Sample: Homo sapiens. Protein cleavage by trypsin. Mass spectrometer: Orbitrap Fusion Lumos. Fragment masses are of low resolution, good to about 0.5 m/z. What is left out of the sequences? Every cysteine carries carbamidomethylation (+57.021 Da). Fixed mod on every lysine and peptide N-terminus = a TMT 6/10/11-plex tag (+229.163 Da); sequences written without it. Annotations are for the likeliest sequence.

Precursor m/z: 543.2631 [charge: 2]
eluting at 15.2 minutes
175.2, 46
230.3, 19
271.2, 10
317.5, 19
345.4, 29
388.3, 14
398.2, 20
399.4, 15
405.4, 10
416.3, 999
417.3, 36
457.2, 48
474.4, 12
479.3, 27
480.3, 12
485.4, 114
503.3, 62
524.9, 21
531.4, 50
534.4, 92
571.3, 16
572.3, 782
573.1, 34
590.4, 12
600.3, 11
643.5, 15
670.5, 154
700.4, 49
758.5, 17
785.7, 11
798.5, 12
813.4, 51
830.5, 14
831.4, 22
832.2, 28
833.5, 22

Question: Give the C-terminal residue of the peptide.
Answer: Residue: arginine (R).

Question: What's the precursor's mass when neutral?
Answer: 1084.512 Da = 2 × (m/z − 1.00728).

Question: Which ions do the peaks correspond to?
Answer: 416.3 y4, 572.3 b4-H3PO4, 670.5 b4, 534.4 precursor-H2O^2, 813.4 b7-H3PO4, 531.4 y5, 700.4 b6-H3PO4, 457.2 b3-H3PO4, 175.2 y1, 417.3 y4 isotope, 573.1 b4-H3PO4 isotope, 345.4 y3, 643.5 b5-H3PO4

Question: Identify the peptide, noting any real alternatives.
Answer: SAS[+79.9663]DAGIR (98%)